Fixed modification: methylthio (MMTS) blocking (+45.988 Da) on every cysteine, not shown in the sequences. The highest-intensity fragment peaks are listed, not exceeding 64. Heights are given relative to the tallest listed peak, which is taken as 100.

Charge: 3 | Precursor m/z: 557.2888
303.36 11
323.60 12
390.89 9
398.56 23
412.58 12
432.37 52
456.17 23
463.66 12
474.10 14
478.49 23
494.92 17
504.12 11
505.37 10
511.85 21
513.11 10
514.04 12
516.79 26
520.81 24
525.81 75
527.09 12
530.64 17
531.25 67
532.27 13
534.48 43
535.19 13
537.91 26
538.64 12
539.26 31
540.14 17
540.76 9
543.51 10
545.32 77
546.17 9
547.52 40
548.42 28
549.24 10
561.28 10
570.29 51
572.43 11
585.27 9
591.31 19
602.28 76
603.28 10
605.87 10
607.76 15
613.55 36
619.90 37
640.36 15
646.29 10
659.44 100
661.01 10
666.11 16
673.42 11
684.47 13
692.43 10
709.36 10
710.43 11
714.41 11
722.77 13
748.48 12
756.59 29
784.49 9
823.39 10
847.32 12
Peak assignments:
432.37  y(3)
531.25  y(4)
602.28  y(5)
673.42  y(6)
847.32  y(8)
756.59  y(14)^2
710.43  b(7)
823.39  b(8)
570.29  b(12)^2
619.90  b(13)^2
684.47  b(14)^2
748.48  b(15)^2
525.81  b(11)-18^2
532.27  y(4) M+1
603.28  y(5) M+1
Candidate peptides: {"SAEALHTISSAAVEQR": "99%"}
Modifications: none
Chemical formula: C69H116N22O26
Monoisotopic mass: 1668.8431 Da
Error: +0.9 ppm
Bond coverage: 9 of 15
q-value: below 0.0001

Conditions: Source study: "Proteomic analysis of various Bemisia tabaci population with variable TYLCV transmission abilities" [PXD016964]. Sample from Bemisia tabaci. The peptides result from digestion with trypsin. Spectrometer: LTQ Orbitrap Velos. The fragment scans are low resolution (about ±0.5 m/z).